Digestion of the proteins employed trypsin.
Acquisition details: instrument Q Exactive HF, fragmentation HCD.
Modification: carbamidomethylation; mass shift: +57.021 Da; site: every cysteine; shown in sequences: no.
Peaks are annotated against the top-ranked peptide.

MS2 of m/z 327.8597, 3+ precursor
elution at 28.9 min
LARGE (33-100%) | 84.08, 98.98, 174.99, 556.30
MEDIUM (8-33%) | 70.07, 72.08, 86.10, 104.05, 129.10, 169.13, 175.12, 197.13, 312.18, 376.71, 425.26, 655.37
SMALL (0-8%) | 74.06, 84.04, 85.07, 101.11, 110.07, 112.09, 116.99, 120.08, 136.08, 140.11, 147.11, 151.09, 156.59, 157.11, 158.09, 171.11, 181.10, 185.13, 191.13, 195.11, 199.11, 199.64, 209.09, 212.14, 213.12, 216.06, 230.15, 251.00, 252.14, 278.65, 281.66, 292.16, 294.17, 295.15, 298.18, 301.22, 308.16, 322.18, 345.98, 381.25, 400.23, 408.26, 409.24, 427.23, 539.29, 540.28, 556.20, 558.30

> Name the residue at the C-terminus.
Arginine [R].

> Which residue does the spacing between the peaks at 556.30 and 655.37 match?
A residue mass of 99.07, that of valine (V), matches the observed gap of 99.07.

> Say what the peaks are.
[(175.12, "y1 +R"), (312.18, "y2 +H"), (156.59, "y2++"), (425.26, "y3 +I"), (556.30, "y4 +M"), (278.65, "y4++"), (655.37, "y5 +V"), (376.71, "y6++ +P"), (427.23, "y7++ +T"), (230.15, "b2 +KT"), (157.11, "y1-H2O"), (158.09, "y1-NH3"), (294.17, "y2-H2O"), (295.15, "y2-NH3"), (212.14, "b2-H2O"), (213.12, "b2-NH3"), (408.26, "b4-H2O"), (409.24, "b4-NH3"), (540.28, "b5-NH3"), (101.11, "a1"), (322.18, "prec-NH3+++"), (169.13, "int PV-CO"), (171.11, "int TP-CO"), (181.10, "int TP-H2O"), (197.13, "int PV"), (199.11, "int TP"), (298.18, "int TPV"), (70.07, "immonium P"), (72.08, "immonium V"), (74.06, "immonium T"), (84.08, "immonium K-NH3"), (86.10, "immonium L/I"), (104.05, "immonium M"), (110.07, "immonium H"), (112.09, "immonium R-NH3")]

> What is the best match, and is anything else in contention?
KTPVMIHR
Confidence: very high

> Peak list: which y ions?
y1, y2, y3, y4, y5, y6 and y7.

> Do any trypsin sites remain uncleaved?
1 (after K1).

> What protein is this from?
Threonine--tRNA ligase (thrS, D8DUN8), residues 514 to 521.